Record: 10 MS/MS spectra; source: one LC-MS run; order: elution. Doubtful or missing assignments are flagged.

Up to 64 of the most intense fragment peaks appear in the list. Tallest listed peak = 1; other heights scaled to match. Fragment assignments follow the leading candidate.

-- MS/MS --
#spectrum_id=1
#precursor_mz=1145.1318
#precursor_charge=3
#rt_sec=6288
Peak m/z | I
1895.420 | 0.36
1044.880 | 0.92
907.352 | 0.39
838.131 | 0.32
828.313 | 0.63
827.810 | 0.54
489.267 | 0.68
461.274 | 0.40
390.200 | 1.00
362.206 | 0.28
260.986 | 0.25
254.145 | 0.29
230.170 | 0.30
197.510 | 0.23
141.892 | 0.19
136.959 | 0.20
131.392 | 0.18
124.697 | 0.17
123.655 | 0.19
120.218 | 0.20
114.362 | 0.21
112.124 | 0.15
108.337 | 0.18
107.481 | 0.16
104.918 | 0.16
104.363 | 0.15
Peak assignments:
* 907.35 = y7
* 827.81 = y13(2+)
* 1044.88 = y17(2+)
* 390.20 = b1
* 489.27 = b2
* 362.21 = a1
* 461.27 = a2
* 230.17 = tag ion
* 828.31 = y13(2+) M+1
Candidates, best first:
  [+229.1629]-C[+57.0215]VPQWAVC[+57.0215]N[+0.9840]GFDDC[+57.0215]RDNSDEQGC[+57.0215]EER (0.60)
  other (0.40)

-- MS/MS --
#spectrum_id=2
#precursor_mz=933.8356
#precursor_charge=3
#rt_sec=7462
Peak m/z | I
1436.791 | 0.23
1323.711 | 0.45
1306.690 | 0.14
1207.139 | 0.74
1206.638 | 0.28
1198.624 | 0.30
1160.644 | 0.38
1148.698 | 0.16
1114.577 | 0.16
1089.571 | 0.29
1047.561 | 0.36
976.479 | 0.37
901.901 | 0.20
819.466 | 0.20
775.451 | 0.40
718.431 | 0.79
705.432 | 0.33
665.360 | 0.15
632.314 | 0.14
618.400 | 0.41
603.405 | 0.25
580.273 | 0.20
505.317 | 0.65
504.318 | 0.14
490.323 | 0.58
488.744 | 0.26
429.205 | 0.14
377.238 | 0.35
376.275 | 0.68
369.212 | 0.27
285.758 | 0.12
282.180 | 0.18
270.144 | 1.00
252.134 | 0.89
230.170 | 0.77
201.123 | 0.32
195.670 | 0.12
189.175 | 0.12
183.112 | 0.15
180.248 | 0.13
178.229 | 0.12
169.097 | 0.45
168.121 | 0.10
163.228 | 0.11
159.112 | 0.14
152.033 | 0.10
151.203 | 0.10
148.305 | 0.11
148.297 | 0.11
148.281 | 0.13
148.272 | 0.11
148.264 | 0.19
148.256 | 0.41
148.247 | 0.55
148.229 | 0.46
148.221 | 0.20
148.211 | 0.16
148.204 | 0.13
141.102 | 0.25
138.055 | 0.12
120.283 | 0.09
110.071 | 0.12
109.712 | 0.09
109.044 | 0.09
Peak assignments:
* 376.28 = y1
* 505.32 = y2
* 618.40 = y3
* 705.43 = y4
* 976.48 = b7
* 110.07 = Imm-H
* 230.17 = tag ion
Candidates, best first:
  [+229.1629]-EQSLDSSAQEIHRLRN[+0.9840]SIEK[+229.1629] (0.55)
  [+229.1629]-EQSLDSSAQ[+0.9840]EIHRLRNSIEK[+229.1629] (0.10)
  other (0.35)

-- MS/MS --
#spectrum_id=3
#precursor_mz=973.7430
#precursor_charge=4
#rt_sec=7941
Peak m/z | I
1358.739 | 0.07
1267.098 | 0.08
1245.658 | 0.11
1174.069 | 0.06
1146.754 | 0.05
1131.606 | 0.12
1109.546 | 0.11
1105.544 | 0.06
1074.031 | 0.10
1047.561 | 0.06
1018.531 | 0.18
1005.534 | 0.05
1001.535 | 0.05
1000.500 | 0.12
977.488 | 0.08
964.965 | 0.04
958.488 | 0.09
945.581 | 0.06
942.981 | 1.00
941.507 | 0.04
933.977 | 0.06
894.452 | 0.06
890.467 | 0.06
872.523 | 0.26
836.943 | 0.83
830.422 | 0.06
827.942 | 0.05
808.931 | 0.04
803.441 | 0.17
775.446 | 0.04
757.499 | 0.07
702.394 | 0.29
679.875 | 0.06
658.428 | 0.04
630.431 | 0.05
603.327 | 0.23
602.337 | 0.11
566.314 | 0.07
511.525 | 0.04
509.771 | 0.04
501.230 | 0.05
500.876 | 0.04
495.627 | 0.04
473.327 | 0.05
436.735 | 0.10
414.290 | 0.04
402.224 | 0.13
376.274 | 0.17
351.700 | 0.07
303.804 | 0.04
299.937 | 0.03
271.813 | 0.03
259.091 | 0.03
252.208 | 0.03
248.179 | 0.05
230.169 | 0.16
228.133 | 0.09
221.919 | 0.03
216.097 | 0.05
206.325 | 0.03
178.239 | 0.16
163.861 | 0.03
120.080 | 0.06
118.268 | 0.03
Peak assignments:
* 376.27 = y1
* 1047.56 = y7
* 602.34 = y8(2+)
* 836.94 = y13(2+)
* 894.45 = y14(2+)
* 942.98 = y15(2+)
* 1000.50 = y16(2+)
* 1074.03 = y17(2+)
* 1109.55 = y18(2+)
* 1174.07 = y19(2+)
* 1267.10 = y21(2+)
* 603.33 = b4
* 702.39 = b5
* 803.44 = b6
* 890.47 = b7
* 1018.53 = b8
* 1131.61 = b9
* 1245.66 = b10
* 1358.74 = b11
* 827.94 = y13-18(2+)
* 933.98 = y15-18(2+)
* 775.45 = a6
* 216.10 = internal-SQ
* 228.13 = internal-QV
* 259.09 = internal-EE
* 120.08 = Imm-F
* 230.17 = tag ion
Candidates, best first:
  [+229.1629]-GSTQVTSQLNIGEEAFDPDGPISDRPMSNLEK[+229.1629] isolated at M+1 (0.99)

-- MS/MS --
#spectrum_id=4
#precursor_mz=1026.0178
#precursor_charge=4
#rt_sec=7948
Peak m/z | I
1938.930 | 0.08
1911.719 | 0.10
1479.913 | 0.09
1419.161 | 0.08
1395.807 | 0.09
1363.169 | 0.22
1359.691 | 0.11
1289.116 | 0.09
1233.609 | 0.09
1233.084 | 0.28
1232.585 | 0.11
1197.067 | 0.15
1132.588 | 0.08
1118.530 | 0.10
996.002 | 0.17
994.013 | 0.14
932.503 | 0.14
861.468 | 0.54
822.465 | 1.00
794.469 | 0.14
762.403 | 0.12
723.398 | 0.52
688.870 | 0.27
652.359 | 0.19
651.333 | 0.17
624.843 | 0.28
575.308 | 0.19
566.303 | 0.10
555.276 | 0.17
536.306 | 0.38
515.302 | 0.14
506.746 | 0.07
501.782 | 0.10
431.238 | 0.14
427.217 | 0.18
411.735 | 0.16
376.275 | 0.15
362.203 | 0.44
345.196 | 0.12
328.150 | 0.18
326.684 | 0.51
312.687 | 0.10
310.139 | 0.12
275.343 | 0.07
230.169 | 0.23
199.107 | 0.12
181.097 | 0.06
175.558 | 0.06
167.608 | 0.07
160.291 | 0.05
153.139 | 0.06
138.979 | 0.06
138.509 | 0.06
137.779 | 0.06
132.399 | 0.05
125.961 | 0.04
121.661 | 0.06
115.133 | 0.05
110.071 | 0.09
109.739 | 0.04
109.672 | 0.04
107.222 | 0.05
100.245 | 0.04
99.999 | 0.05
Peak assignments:
* 376.28 = y1
* 536.31 = y2
* 651.33 = y3
* 861.47 = y5
* 431.24 = y5(2+)
* 932.50 = y6
* 1132.59 = y8
* 996.00 = y13(2+)
* 1197.07 = y17(2+)
* 1232.59 = y18(2+)
* 1289.12 = y19(2+)
* 1233.61 = y29(3+)
* 345.20 = b1
* 515.30 = b3
* 652.36 = b4
* 326.68 = b4(2+)
* 723.40 = b5
* 362.20 = b5(2+)
* 822.47 = b6
* 411.74 = b6(2+)
* 575.31 = b9(2+)
* 624.84 = b10(2+)
* 688.87 = b11(2+)
* 762.40 = b12(2+)
* 501.78 = b8-18(2+)
* 566.30 = b9-18(2+)
* 1363.17 = b21-17(2+)
* 794.47 = a6
* 181.10 = internal-PT-18
* 199.11 = internal-PT
* 310.14 = internal-PTE-18
* 328.15 = internal-PTE
* 427.22 = internal-VPTE
* 555.28 = internal-PTEVQ
* 110.07 = Imm-H
* 230.17 = tag ion
* 1233.08 = y18(2+) M+1
Candidates, best first:
  [+229.1629]-N[+0.9840]GLHAVPTEVQFLAGTEDK[+229.1629]DC[+57.0215]PEAEAPLDC[+57.0215]K[+229.1629] isolated at M+1 (0.90)

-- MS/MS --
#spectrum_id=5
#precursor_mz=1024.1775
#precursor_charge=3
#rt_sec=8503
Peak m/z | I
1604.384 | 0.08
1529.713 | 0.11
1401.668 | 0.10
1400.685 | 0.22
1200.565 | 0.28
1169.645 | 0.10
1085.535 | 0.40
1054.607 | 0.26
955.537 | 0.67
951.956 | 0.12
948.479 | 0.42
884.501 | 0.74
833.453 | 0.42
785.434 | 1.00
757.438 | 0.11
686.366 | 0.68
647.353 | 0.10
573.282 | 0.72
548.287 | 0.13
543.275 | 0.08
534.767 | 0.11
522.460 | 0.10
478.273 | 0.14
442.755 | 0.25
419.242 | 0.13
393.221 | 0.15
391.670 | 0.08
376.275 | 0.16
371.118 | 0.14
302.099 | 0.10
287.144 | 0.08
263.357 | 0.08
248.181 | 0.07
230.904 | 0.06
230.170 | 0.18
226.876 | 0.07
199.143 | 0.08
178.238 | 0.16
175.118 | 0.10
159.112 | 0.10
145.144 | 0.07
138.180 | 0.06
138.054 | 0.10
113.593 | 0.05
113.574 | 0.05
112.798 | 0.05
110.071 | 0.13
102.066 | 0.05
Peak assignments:
* 175.12 = y1
* 419.24 = y3
* 548.29 = y4
* 647.35 = y5
* 833.45 = y7
* 948.48 = y8
* 1085.54 = y9
* 543.28 = y9(2+)
* 1200.57 = y10
* 1400.69 = y12
* 1529.71 = y13
* 573.28 = b3
* 686.37 = b4
* 785.43 = b5
* 884.50 = b6
* 955.54 = b7
* 1054.61 = b8
* 757.44 = a5
* 199.14 = internal-VV
* 302.10 = internal-N[+0.9840]GE
* 110.07 = Imm-H
* 230.17 = tag ion
Candidates, best first:
  [+229.1629]-NNDLVVAVN[+0.9840]GESVESLDHDSVVEMIR (0.90)

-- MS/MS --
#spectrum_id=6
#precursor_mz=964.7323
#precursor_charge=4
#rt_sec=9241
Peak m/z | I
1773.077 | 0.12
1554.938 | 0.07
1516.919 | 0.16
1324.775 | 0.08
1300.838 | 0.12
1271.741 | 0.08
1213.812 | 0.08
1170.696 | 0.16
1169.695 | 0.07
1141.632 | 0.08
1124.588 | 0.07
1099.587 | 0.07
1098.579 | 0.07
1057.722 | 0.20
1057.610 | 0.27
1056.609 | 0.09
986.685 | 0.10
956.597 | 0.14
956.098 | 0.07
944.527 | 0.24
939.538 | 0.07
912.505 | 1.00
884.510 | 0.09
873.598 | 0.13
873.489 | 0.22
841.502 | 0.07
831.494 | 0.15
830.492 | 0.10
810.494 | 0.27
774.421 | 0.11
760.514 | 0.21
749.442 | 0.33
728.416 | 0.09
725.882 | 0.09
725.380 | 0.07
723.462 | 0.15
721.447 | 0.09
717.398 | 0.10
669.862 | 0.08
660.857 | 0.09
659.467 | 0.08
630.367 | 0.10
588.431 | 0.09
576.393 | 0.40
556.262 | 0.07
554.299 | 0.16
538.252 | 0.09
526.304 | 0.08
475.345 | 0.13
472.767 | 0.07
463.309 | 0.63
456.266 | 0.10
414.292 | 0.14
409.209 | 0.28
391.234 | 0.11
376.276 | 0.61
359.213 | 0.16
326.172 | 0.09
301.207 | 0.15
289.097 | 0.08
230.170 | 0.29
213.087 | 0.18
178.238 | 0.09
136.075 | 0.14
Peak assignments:
* 376.28 = y1
* 463.31 = y2
* 576.39 = y3
* 723.46 = y4
* 810.49 = y5
* 939.54 = y6
* 1141.63 = y8
* 359.21 = b1
* 456.27 = b2
* 749.44 = b5
* 912.51 = b6
* 1124.59 = b8
* 721.45 = a5
* 884.51 = a6
* 326.17 = internal-PDL
* 391.23 = internal-PPPV
* 554.30 = internal-PPPVY
* 556.26 = internal-PDLTE
* 136.08 = Imm-Y
* 230.17 = tag ion
Candidates, best first:
  [+229.1629]-EPPPVYPDLTEVVSC[+57.0215]QWSSPSETTESFISK[+229.1629] isolated at M+1 (0.90)

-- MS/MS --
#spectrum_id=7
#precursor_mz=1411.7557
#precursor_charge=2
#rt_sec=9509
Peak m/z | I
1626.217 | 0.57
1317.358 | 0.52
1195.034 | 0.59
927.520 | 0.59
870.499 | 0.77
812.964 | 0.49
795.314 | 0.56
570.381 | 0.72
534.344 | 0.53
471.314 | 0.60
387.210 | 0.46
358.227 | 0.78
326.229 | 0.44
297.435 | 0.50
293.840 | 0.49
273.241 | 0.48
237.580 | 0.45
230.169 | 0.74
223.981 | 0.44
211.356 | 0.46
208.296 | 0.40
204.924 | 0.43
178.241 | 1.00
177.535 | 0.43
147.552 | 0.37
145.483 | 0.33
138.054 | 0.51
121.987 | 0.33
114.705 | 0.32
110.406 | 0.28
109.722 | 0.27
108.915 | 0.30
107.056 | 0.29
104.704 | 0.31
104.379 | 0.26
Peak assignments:
* 534.34 = y3
* 358.23 = b1
* 471.31 = b2
* 570.38 = b3
* 870.50 = b5
* 927.52 = b6
* 230.17 = tag ion
Candidates, best first:
  [+229.1629]-QIVWNGPVGVFEWEAFAQGTK[+229.1629] isolated at M+1 (0.80)
  other (0.20)

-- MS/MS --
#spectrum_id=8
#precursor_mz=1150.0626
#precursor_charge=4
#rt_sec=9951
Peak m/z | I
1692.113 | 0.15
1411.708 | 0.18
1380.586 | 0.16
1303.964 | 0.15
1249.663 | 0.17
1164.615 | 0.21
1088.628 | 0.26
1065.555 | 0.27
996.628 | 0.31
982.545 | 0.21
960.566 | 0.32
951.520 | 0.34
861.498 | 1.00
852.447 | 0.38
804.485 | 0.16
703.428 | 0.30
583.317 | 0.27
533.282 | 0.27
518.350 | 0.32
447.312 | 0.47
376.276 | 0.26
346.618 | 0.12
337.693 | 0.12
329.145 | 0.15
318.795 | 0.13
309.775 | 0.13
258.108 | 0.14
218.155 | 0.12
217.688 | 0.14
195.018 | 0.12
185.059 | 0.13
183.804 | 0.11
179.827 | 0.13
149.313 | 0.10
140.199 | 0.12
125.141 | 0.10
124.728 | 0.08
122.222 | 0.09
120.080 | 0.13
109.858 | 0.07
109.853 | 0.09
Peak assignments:
* 376.28 = y1
* 447.31 = y2
* 518.35 = y3
* 703.43 = y5
* 804.49 = y6
* 861.50 = y7
* 960.57 = y8
* 1088.63 = y10
* 1411.71 = y12
* 852.45 = b5
* 951.52 = b6
* 1065.56 = b8
* 1164.62 = b9
* 258.11 = internal-QE
* 329.15 = internal-AQE
* 120.08 = Imm-F
Candidates, best first:
  [+229.1629]-NLTFM[+15.9949]VGGVEDEFAAAQELLGC[+57.0215]MGSNVVYC[+57.0215]GAVGTGQAAK[+229.1629] isolated at M+1 (0.90)

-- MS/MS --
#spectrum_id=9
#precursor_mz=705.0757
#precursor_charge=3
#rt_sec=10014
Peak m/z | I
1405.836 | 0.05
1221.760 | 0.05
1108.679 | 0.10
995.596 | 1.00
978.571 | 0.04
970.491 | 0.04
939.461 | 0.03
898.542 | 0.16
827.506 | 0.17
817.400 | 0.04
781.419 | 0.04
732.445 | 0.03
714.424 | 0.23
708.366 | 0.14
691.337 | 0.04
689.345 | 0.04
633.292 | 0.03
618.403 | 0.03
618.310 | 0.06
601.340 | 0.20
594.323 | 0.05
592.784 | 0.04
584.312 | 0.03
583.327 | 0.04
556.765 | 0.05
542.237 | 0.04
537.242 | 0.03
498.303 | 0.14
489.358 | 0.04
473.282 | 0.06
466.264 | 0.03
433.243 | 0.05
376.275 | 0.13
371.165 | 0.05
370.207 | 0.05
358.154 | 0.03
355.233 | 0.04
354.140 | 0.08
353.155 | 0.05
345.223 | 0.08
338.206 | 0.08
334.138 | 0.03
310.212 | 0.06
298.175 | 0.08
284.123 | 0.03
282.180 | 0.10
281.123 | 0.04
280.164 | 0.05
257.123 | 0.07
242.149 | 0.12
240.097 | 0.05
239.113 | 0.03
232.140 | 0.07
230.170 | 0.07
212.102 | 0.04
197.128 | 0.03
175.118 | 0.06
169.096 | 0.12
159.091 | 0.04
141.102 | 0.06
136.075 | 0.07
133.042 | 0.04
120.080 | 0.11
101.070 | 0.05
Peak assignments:
* 175.12 = y1
* 345.22 = y3
* 257.12 = b4
* 370.21 = b5
* 239.11 = b4-18
* 732.45 = b12-18(2+)
* 101.07 = a2
* 212.10 = internal-PGG
* 242.15 = internal-AGI
* 230.17 = tag ion
Candidates, best first:
  GAAGIPGGK[+229.1629]GEK[+229.1629]GETGLR (0.70)
  other (0.30)

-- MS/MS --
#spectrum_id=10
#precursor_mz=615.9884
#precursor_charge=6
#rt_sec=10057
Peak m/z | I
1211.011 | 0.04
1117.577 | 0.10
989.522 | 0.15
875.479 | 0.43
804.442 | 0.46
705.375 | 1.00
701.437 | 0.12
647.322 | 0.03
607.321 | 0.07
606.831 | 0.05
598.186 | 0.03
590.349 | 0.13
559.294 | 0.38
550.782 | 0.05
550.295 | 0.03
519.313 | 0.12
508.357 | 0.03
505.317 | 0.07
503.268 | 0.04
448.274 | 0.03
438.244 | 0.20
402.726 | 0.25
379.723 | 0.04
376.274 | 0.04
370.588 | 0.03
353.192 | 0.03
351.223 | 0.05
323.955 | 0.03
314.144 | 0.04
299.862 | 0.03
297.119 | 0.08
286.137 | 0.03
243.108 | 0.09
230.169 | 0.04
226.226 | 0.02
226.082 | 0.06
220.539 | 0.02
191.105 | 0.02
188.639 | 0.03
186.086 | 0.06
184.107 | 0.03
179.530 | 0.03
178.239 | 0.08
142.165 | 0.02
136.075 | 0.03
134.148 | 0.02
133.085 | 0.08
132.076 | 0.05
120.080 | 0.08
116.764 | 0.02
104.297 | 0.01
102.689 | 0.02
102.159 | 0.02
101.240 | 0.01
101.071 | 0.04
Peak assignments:
* 376.27 = y1
* 188.64 = y1(2+)
* 505.32 = y2
* 701.44 = y4
* 351.22 = y4(2+)
* 448.27 = b2
* 519.31 = b3
* 590.35 = b4
* 705.38 = b5
* 804.44 = b6
* 875.48 = b7
* 989.52 = b8
* 1117.58 = b9
* 186.09 = internal-AN
* 243.11 = internal-NQ
* 286.14 = internal-ADV
* 314.14 = internal-ANQ
* 101.07 = Imm-Q
* 120.08 = Imm-F
* 136.08 = Imm-Y
* 230.17 = tag ion
Candidates, best first:
  [+229.1629]-AFAADVANQLATDAVQIFGGSGFNTEYPVEK[+229.1629] isolated at M+2 (0.90)

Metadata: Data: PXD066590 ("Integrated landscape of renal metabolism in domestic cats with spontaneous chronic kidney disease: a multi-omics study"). organism=Felis catus. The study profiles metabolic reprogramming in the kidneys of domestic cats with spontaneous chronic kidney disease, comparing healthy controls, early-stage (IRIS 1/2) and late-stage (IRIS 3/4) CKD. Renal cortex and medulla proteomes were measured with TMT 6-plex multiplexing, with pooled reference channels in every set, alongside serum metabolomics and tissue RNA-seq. Cleaved with trypsin. The experiment used Orbitrap Fusion Lumos as its mass spectrometer.